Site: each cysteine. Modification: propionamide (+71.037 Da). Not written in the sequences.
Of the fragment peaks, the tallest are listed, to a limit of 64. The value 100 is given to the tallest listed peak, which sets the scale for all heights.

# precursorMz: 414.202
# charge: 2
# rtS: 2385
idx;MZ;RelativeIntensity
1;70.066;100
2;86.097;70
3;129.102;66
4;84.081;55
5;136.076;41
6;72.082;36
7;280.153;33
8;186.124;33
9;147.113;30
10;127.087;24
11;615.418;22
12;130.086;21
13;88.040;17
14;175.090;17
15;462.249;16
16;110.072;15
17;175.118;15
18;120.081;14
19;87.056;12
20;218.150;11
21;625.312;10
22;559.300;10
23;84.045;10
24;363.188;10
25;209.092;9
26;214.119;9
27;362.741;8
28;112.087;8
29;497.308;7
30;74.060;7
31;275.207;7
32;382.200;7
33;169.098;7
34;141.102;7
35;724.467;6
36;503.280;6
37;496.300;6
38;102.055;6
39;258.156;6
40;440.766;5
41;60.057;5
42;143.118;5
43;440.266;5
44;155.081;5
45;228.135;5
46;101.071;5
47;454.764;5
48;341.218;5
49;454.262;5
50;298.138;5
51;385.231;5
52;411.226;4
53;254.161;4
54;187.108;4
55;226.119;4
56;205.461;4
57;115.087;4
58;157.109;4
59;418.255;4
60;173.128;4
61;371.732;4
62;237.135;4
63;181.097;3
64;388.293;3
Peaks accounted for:
- y1, 147.113
- y3, 363.188
- y4, 462.249
- y5, 625.312
- y1-H2O, 129.102
- y1-NH3, 130.086
- a2, 175.090
- Imm-V, 72.082
- Imm-E-H2O, 84.045
- Imm-K-NH3, 84.081
- Imm-E, 102.055
- Imm-Y, 136.076
Possible identities: {"AMYVSEK": "95%"}
Modified residues: none
Elemental formula: C36H58N8O12S
Calculated monoisotopic mass: 826.3895 Da
Explained intensity: 35%
Bond coverage: 4 of 6
Neutral mass: 826.389 Da
Residues the ladder does not order: A1-M2, S5-E6

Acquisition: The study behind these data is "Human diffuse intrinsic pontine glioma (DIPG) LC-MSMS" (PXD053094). The sample comes from Homo sapiens. Recorded for this sample: material: anti-Flag immunoprecipitate from whole-cell lysate; extract: Flag affinity pull-down, SDS-PAGE gel bands. Proteins were digested with trypsin. For these measurements the instrument was Q Exactive HF and fragmentation was done by HCD.